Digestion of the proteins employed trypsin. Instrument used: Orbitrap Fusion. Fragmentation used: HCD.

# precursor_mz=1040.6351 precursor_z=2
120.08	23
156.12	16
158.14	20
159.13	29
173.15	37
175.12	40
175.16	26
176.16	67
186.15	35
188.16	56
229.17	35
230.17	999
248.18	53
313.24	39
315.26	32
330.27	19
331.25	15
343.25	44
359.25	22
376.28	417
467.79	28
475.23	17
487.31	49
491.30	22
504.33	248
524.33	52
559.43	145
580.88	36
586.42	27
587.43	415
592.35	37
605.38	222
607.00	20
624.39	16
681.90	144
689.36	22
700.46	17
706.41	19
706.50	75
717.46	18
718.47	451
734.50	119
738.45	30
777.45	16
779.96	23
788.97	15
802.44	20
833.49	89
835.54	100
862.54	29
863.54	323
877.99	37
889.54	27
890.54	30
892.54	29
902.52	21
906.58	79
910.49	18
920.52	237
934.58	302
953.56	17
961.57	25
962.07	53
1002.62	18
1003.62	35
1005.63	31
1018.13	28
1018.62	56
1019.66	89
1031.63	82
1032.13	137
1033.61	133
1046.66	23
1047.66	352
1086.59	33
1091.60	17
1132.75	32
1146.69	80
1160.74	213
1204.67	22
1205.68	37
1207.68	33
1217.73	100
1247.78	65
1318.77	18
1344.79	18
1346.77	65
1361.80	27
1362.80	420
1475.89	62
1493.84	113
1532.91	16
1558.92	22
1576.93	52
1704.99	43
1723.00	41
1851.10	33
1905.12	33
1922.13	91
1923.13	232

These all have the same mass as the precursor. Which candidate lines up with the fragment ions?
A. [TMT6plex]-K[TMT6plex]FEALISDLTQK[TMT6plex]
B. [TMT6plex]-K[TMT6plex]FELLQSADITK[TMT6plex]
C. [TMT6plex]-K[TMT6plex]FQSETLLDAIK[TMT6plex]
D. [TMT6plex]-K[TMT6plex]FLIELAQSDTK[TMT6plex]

Option A. b and y ion matches: 27 for A, 8 for B, 7 for C and 7 for D.

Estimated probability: 99%
Ions assigned: 376.28 [y1] | 504.33 [y2] | 605.38 [y3] | 718.47 [y4] | 833.49 [y5] | 920.52 [y6] | 1033.61 [y7] | 1146.69 [y8] | 1217.73 [y9] | 1346.77 [y10] | 1493.84 [y11] | 587.43 [b1] | 734.50 [b2] | 863.54 [b3] | 934.58 [b4] | 1047.66 [b5] | 1160.74 [b6] | 580.88 [b6 2+] | 1247.78 [b7] | 624.39 [b7 2+] | 1362.80 [b8] | 681.90 [b8 2+] | 1475.89 [b9] | 738.45 [b9 2+] | 1576.93 [b10] | 788.97 [b10 2+] | 1704.99 [b11] | 359.25 [y1-NH3] | 487.31 [y2-NH3] | 700.46 [y4-H2O] | 902.52 [y6-H2O] | 717.46 [b2-NH3] | 1344.79 [b8-H2O] | 1558.92 [b10-H2O] | 779.96 [b10-H2O 2+] | 559.43 [a1] | 706.50 [a2] | 835.54 [a3] | 906.58 [a4] | 1019.66 [a5] | 1132.75 [a6] | 1031.63 [parent-H2O 2+] | 1032.13 [parent-NH3 2+] | 120.08 [immonium F] | 230.17 [intact tag]